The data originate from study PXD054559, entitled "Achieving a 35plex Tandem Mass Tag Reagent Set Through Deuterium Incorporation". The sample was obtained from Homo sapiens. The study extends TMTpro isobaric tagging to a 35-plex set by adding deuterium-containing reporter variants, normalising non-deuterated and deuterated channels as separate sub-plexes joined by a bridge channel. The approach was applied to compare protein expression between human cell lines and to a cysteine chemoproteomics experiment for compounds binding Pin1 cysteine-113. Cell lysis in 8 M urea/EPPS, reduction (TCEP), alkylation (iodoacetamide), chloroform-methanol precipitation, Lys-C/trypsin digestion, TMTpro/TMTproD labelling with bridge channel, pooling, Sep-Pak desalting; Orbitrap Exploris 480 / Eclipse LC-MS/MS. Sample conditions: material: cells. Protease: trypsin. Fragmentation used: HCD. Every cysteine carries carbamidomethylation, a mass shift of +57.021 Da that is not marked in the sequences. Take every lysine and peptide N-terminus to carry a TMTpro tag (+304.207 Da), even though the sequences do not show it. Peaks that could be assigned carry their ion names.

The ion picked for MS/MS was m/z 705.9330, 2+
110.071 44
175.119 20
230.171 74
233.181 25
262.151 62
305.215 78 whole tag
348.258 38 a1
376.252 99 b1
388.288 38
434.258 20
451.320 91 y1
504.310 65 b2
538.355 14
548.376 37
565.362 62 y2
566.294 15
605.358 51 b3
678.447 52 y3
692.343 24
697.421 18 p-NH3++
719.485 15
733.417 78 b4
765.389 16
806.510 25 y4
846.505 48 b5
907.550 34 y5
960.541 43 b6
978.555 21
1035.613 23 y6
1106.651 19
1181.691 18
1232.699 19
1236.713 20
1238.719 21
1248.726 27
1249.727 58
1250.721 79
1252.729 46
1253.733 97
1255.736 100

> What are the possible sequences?
AQTQLNK [near certain]